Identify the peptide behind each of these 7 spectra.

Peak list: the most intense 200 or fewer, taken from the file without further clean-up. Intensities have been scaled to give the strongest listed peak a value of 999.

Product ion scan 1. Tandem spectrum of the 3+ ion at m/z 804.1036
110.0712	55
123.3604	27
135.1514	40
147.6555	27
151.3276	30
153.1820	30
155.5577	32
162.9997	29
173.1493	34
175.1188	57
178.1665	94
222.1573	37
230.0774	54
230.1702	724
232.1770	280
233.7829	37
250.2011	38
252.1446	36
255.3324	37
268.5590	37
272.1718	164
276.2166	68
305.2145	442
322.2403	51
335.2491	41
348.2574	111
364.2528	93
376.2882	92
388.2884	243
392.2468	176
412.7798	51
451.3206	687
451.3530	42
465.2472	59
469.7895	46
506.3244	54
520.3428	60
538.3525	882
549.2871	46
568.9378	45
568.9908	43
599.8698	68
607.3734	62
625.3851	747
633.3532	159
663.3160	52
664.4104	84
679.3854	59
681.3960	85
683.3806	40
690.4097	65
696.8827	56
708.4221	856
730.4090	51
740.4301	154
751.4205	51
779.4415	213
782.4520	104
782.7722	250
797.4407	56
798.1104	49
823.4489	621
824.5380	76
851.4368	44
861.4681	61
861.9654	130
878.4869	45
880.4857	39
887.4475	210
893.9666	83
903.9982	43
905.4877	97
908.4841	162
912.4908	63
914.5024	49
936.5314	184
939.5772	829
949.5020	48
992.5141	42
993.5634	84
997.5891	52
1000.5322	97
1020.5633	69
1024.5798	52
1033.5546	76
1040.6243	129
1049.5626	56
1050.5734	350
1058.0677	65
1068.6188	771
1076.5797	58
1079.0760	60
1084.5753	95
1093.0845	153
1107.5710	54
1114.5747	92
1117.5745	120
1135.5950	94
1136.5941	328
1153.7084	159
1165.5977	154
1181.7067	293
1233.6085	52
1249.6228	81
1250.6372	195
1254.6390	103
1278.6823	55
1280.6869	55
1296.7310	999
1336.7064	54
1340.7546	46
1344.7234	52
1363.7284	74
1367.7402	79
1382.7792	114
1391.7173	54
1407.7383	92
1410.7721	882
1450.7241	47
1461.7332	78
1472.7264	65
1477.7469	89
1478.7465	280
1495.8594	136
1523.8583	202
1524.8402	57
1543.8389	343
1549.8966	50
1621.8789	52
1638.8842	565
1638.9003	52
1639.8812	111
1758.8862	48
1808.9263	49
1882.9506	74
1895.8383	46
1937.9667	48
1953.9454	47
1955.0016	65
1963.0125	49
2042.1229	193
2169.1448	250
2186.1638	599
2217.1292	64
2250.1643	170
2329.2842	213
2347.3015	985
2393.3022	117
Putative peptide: [+304.2071]-SK[+304.2071]DEIDNLDM[+15.9949]SSK[+304.2071]
Confidence: 0.99
PTMs: a TMTpro tag on the N-terminus, a TMTpro tag on K2, oxidation on M10 and a TMTpro tag on K13; Calculated mass: 2409.2879 Da; Bonds covered: 12 of 12
Fragment ions: 135.1514 = tag reporter, 305.2145 = cleaved tag, 364.2528 = a1, 392.2468 = b1, 412.7798 = b2^2, 451.3206 = y1, 520.3428 = y2-18, 538.3525 = y2, 607.3734 = y3-18, 625.3851 = y3, 696.8827 = b7-18^2, 708.4221 = y4-64, 782.7722 = precursor-64^3, 823.4489 = y5-64, 887.4475 = y5, 936.5314 = y6-64, 939.5772 = b3, 1000.5322 = y6, 1040.6243 = a4, 1050.5734 = y7-64, 1068.6188 = b4, 1114.5747 = y7, 1153.7084 = a5, 1165.5977 = y8-64, 1181.7067 = b5, 1278.6823 = y9-64, 1296.7310 = b6, 1382.7792 = a7, 1407.7383 = y10-64, 1410.7721 = b7, 1495.8594 = a8, 1523.8583 = b8, 1638.8842 = b9, 1639.8812 = b9+i

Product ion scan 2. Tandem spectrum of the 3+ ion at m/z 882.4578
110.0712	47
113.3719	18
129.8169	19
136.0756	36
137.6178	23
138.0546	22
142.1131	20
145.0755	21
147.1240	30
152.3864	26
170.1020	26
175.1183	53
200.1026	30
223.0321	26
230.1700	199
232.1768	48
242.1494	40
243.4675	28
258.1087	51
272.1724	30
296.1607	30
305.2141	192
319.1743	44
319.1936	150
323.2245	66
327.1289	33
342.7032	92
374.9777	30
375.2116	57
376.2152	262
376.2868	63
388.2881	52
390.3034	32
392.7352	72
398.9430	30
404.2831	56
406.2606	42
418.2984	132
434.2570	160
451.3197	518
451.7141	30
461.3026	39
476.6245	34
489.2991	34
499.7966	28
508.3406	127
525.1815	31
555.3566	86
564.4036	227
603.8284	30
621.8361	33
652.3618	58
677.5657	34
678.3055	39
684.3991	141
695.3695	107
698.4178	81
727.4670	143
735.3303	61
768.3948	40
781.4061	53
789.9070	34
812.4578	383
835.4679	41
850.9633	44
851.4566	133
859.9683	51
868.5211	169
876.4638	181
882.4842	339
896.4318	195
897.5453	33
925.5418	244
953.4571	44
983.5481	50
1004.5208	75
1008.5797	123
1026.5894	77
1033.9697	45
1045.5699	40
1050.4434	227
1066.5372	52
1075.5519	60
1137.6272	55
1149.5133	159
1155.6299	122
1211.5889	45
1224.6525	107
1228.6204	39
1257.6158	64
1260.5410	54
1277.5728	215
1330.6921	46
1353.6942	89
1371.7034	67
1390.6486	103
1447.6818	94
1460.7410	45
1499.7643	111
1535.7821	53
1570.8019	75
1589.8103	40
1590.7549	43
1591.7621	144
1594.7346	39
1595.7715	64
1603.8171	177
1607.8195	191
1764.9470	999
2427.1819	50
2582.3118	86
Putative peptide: [+304.2071]-LHEQLTESEQAAQC[+45.9877]YIK[+304.2071]
Confidence: 0.90
Fragment ions: 110.0712 = immonium H, 136.0756 = immonium Y, 305.2141 = cleaved tag, 342.7032 = b3^2, 390.3034 = a1, 418.2984 = b1, 451.3197 = y1, 555.3566 = b2, 564.4036 = y2, 621.8361 = b8^2, 684.3991 = b3, 727.4670 = y3, 812.4578 = b4, 876.4638 = y4, 897.5453 = a5, 925.5418 = b5, 1004.5208 = y5, 1008.5797 = b6-18, 1026.5894 = b6, 1075.5519 = y6, 1137.6272 = b7-18, 1155.6299 = b7, 1224.6525 = b8-18, 1353.6942 = b9-18, 1371.7034 = b9, 1499.7643 = b10, 1570.8019 = b11

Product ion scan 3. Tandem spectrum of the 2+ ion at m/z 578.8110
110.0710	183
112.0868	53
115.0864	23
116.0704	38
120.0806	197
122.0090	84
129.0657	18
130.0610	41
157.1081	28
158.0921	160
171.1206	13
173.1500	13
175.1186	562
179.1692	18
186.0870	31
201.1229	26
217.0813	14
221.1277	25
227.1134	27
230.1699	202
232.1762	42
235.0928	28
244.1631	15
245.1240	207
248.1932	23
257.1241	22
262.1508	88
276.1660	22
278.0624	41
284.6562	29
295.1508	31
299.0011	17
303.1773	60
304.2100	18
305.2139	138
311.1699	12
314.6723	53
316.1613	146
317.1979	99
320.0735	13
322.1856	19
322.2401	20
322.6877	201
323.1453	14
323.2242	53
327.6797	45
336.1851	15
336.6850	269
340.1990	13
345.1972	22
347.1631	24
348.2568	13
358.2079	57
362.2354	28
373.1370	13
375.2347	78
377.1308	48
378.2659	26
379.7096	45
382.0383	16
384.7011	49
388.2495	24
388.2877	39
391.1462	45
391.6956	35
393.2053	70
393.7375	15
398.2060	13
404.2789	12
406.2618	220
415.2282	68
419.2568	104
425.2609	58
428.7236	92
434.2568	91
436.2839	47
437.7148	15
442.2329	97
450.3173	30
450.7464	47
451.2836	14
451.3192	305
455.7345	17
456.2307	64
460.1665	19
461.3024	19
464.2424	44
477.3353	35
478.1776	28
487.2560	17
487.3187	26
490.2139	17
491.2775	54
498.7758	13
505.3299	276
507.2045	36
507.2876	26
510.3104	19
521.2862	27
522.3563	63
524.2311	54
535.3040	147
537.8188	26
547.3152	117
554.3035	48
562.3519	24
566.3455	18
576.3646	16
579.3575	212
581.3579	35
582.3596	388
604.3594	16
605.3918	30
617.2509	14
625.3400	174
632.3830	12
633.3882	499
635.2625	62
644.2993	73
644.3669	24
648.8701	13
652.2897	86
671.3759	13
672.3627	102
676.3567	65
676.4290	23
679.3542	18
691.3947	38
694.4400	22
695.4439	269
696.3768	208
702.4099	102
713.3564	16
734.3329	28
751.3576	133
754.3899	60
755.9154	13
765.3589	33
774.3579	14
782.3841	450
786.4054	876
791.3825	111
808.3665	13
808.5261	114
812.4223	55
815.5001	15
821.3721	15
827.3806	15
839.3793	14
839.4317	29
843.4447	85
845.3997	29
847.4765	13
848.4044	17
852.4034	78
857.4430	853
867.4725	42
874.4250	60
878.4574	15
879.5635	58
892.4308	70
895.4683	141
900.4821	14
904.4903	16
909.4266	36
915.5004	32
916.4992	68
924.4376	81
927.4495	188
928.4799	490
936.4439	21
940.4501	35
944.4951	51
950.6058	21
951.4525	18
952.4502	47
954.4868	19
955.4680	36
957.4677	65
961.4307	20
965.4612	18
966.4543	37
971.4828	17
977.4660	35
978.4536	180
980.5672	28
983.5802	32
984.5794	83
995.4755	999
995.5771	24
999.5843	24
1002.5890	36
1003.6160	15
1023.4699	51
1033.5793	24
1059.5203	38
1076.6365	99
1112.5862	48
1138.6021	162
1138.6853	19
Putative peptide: [+304.2071]-TVQC[+45.9877]LSR
Confidence: 0.90
Fragment ions: 112.0868 = immonium R-17, 157.1081 = y1-18, 158.0921 = y1-17, 175.1186 = y1, 245.1240 = y2-17, 262.1508 = y2, 305.2139 = cleaved tag, 358.2079 = y3-17, 375.2347 = y3, 377.1308 = int. VQC[+45.9877], 378.2659 = a1, 391.1462 = int. QC[+45.9877]L, 406.2618 = b1, 477.3353 = a2, 478.1776 = int. QC[+45.9877]LS, 487.3187 = b2-18, 490.2139 = int. VQC[+45.9877]L, 505.3299 = b2, 507.2045 = y4-17, 524.2311 = y4, 605.3918 = a3, 633.3882 = b3, 635.2625 = y5-17, 652.2897 = y5, 734.3329 = y6-17, 751.3576 = y6, 754.3899 = a4, 765.3589 = b4-17, 782.3841 = b4, 867.4725 = a5, 895.4683 = b5

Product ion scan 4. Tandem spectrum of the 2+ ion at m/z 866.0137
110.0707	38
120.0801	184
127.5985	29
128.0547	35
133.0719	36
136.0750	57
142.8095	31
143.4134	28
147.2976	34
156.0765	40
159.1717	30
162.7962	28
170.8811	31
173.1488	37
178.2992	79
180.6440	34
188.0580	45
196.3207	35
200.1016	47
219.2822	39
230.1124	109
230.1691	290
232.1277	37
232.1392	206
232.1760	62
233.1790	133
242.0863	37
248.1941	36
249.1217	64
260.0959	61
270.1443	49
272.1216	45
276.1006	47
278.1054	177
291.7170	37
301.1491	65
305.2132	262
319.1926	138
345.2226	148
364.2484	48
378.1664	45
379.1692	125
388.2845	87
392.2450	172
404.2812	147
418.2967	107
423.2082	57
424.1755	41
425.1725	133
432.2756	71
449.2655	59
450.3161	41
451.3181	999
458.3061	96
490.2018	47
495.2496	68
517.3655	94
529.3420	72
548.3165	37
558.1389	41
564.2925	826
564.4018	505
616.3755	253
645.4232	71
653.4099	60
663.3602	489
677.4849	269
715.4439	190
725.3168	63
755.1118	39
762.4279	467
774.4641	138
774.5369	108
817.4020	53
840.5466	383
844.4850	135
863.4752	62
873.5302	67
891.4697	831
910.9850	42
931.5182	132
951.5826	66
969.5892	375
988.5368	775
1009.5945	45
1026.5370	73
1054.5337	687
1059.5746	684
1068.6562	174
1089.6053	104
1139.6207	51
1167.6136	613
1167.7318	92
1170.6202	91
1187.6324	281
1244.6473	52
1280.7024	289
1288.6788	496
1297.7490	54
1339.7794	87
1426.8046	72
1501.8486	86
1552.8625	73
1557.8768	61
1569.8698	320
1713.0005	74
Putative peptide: [+304.2071]-SGDVVEYLLK[+304.2071]
Confidence: 0.99
PTMs: a TMTpro tag on the N-terminus and a TMTpro tag on K10; Calculated mass: 1730.0111 Da; Bonds covered: 9 of 9
Fragment ions: 136.0750 = immonium Y, 272.1216 = int. GDV, 305.2132 = cleaved tag, 364.2484 = a1, 392.2450 = b1, 449.2655 = b2, 451.3181 = y1, 564.2925 = b3, 564.4018 = y2, 663.3602 = b4, 677.4849 = y3, 762.4279 = b5, 840.5466 = y4, 863.4752 = a6, 891.4697 = b6, 951.5826 = y5-18, 969.5892 = y5, 1026.5370 = a7, 1054.5337 = b7, 1068.6562 = y6, 1139.6207 = a8, 1167.6136 = b8, 1167.7318 = y7, 1280.7024 = b9, 1339.7794 = y9

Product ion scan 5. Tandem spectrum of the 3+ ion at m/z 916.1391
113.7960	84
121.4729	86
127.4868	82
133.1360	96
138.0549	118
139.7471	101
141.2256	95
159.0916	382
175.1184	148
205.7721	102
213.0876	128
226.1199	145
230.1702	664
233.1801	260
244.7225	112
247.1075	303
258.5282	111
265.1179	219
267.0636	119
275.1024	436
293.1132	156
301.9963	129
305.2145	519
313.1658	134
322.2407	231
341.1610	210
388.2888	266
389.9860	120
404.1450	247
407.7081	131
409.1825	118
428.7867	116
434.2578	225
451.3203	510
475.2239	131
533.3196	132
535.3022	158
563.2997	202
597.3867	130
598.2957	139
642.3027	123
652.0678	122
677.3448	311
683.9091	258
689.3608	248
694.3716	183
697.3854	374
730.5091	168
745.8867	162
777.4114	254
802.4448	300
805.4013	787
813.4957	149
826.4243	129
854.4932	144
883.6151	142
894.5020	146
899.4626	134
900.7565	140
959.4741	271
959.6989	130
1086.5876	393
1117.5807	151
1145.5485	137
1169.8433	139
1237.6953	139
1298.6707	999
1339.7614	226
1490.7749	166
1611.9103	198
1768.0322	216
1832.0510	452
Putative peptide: [+304.2071]-EENQPGWLC[+45.9877]PDEDK[+304.2071]K[+304.2071]
Confidence: 0.90
Fragment ions: 159.0916 = immonium W, 305.2145 = cleaved tag, 341.1610 = int. PGW, 434.2578 = b1, 451.3203 = y1, 535.3022 = a2, 563.2997 = b2, 677.3448 = b3, 777.4114 = a4, 805.4013 = b4, 883.6151 = y2, 959.4741 = b6, 1145.5485 = b7, 1339.7614 = y6

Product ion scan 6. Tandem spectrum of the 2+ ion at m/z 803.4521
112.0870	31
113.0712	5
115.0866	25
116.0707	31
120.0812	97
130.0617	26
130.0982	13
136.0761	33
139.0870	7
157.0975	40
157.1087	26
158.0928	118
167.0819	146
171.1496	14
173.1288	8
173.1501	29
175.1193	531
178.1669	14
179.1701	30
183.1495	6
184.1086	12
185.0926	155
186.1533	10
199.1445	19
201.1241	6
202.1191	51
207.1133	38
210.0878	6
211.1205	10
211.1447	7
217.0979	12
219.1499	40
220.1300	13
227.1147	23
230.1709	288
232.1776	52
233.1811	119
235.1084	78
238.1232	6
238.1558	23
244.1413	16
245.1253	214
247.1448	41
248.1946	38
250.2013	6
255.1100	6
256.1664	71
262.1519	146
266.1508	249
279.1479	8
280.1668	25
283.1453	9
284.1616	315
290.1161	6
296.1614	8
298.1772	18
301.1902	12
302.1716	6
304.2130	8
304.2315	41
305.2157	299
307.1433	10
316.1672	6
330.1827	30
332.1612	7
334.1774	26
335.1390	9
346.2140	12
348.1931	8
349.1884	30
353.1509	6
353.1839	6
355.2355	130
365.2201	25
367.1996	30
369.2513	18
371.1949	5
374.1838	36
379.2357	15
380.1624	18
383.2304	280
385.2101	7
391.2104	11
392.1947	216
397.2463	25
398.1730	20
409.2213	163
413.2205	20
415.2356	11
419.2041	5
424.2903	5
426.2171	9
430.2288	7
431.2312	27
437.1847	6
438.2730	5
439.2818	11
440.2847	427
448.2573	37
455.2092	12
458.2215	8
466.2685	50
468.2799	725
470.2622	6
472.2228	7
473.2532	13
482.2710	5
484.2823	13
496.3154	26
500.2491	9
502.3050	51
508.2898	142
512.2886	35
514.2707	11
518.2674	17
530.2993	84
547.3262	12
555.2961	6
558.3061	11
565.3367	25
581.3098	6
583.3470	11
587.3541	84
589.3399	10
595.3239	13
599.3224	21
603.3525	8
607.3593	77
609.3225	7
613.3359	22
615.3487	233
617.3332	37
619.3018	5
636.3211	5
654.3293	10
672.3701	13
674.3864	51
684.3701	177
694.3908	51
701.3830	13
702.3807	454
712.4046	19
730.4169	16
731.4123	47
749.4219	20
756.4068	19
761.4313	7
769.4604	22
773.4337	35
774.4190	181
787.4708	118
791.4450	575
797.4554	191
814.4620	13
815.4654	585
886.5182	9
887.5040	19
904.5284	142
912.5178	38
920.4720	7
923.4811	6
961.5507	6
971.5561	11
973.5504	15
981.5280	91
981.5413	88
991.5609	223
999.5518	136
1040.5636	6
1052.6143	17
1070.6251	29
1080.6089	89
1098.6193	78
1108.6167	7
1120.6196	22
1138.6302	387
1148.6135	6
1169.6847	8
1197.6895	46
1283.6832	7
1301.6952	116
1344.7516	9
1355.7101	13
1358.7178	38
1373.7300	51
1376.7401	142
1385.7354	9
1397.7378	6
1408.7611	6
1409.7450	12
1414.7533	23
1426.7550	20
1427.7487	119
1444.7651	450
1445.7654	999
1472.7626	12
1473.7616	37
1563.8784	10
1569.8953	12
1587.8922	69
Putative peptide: [+304.2071]-YFSLPSVVFSR
Confidence: 0.99
PTMs: a TMTpro tag on the N-terminus; Calculated mass: 1604.8887 Da; Bonds covered: 10 of 10
Fragment ions: 112.0870 = immonium R-17, 120.0812 = immonium F, 136.0761 = immonium Y, 157.0975 = int. PS-28, 157.1087 = y1-18, 158.0928 = y1-17, 167.0819 = int. PS-18, 171.1496 = int. VV-28, 173.1288 = int. SL-28, 175.1193 = y1, 183.1495 = int. LP-28, 185.0926 = int. PS, 199.1445 = int. VV, 201.1241 = int. SL, 207.1133 = int. FS-28, 211.1447 = int. LP, 217.0979 = int. FS-18, 219.1499 = int. VF-28, 235.1084 = int. FS, 244.1413 = y2-18, 245.1253 = y2-17, 247.1448 = int. VF, 262.1519 = y2, 266.1508 = int. PSV-18, 280.1668 = int. SLP-18, 284.1616 = int. PSV, 298.1772 = int. SLP, 305.2157 = cleaved tag, 316.1672 = int. VFS-18, 330.1827 = int. FSL-18, 334.1774 = int. VFS, 346.2140 = int. VVF, 348.1931 = int. FSL, 383.2304 = int. PSVV, 385.2101 = int. SLPS, 391.2104 = y3-18, 392.1947 = y3-17, 397.2463 = int. LPSV, 409.2213 = y3, 440.2847 = a1, 468.2799 = b1, 508.2898 = y4, 530.2993 = int. PSVVF, 587.3541 = a2, 607.3593 = y5, 615.3487 = b2, 617.3332 = int. PSVVFS, 674.3864 = a3, 684.3701 = b3-18, 694.3908 = y6, 702.3807 = b3, 773.4337 = y7-18, 774.4190 = y7-17, 787.4708 = a4, 791.4450 = y7, 797.4554 = b4-18, 815.4654 = b4, 886.5182 = y8-18, 887.5040 = y8-17, 904.5284 = y8, 912.5178 = b5, 971.5561 = a6, 973.5504 = y9-18, 981.5413 = b6-18, 991.5609 = y9, 999.5518 = b6, 1070.6251 = a7, 1080.6089 = b7-18, 1098.6193 = b7, 1120.6196 = y10-18, 1138.6302 = y10, 1197.6895 = b8, 1344.7516 = b9

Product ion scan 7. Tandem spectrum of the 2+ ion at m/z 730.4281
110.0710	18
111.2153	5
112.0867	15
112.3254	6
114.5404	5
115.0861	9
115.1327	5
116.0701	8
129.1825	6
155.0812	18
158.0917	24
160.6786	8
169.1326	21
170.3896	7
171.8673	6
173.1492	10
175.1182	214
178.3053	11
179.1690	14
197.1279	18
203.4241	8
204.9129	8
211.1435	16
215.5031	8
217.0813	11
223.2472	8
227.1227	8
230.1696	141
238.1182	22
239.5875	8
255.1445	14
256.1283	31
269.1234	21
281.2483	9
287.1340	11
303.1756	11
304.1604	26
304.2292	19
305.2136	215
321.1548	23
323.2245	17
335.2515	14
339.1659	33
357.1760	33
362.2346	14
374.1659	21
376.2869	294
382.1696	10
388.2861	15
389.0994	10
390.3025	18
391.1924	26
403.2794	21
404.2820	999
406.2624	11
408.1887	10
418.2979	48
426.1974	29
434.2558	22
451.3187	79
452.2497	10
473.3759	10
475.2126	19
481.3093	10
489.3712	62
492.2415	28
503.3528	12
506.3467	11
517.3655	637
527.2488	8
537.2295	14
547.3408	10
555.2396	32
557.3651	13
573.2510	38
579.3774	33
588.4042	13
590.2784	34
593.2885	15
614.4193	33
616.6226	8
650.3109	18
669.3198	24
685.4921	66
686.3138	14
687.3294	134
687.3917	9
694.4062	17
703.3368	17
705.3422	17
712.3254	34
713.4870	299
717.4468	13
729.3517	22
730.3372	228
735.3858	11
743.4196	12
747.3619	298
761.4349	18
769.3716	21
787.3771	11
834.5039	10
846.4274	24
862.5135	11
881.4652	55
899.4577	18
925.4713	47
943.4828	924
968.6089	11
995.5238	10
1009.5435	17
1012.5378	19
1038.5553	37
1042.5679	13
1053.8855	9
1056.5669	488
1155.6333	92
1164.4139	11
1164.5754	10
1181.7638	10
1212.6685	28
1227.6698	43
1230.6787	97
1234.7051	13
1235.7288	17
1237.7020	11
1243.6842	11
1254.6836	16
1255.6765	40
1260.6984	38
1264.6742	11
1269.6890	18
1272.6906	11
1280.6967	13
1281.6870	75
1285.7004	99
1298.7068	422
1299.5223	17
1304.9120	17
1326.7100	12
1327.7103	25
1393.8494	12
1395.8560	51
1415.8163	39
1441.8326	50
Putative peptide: [+304.2071]-VIPVPGTTSER
Confidence: 0.99
PTMs: a TMTpro tag on the N-terminus; Calculated mass: 1458.8367 Da; Bonds covered: 10 of 10
Fragment ions: 112.0867 = immonium R-17, 155.0812 = int. PG, 158.0917 = y1-17, 169.1326 = int. PV-28, 175.1182 = y1, 197.1279 = int. PV, 211.1435 = int. IP, 217.0813 = int. SE, 238.1182 = int. PGT-18, 256.1283 = int. PGT, 287.1340 = y2-17, 304.1604 = y2, 305.2136 = cleaved tag, 357.1760 = int. PGTT, 374.1659 = y3-17, 376.2869 = a1, 391.1924 = y3, 404.2820 = b1, 452.2497 = int. PVPGT, 475.2126 = y4-17, 489.3712 = a2, 492.2415 = y4, 517.3655 = b2, 573.2510 = int. PGTTSE, 593.2885 = y5, 614.4193 = b3, 650.3109 = y6, 685.4921 = a4, 713.4870 = b4, 747.3619 = y7, 846.4274 = y8, 925.4713 = y9-18, 943.4828 = y9, 968.6089 = b7, 1038.5553 = y10-18, 1056.5669 = y10

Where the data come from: The material is from Mus musculus. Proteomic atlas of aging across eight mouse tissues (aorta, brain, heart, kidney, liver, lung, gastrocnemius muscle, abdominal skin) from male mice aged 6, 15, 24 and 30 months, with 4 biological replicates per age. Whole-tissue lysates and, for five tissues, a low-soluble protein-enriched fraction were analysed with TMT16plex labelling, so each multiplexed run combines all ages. Digestion enzyme: trypsin. Instrument: Orbitrap Fusion Lumos.